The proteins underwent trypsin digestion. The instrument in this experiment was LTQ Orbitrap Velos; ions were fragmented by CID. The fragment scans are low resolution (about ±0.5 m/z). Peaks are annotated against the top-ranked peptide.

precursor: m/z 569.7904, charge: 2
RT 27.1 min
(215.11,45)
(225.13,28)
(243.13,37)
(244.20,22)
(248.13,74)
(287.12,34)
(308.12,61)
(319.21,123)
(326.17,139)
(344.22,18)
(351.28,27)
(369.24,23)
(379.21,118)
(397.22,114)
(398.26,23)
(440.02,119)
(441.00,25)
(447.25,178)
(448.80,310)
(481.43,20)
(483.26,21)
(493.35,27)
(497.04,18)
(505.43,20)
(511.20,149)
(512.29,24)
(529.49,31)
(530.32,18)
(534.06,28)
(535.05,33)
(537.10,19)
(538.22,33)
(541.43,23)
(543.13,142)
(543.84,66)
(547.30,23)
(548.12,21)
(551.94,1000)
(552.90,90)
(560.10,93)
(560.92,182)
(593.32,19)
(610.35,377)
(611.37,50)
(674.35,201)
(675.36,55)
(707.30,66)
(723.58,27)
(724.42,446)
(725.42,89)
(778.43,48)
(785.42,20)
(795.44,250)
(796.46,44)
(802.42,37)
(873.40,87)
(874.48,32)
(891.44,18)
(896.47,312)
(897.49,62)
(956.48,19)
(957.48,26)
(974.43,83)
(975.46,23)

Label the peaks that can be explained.
y2 = 248.13; y3 = 319.21; y4 = 447.25; y5 = 610.35; y6 = 724.42; y7 = 795.44; y8 = 896.47; y8^2+ = 448.80; y9^2+ = 505.43; b2 = 243.13; b3 = 344.22; b8 = 891.44; y5-17 = 593.32; y6-17 = 707.30; y7-17 = 778.43; b2-18 = 225.13; b3-18 = 326.17; b4-18 = 397.22; b5-18 = 511.20; b6-18 = 674.35; b7-18 = 802.42; b8-18 = 873.40; b9-18 = 974.43; a2 = 215.11; precursor-18^2+ = 560.92; y5 M+1 = 611.37; y6 M+1 = 725.42; y7 M+1 = 796.46; y8 M+1 = 897.49

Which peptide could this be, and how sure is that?
#1 ELTANYQATK 0.99

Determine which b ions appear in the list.
b2, b3 and b8.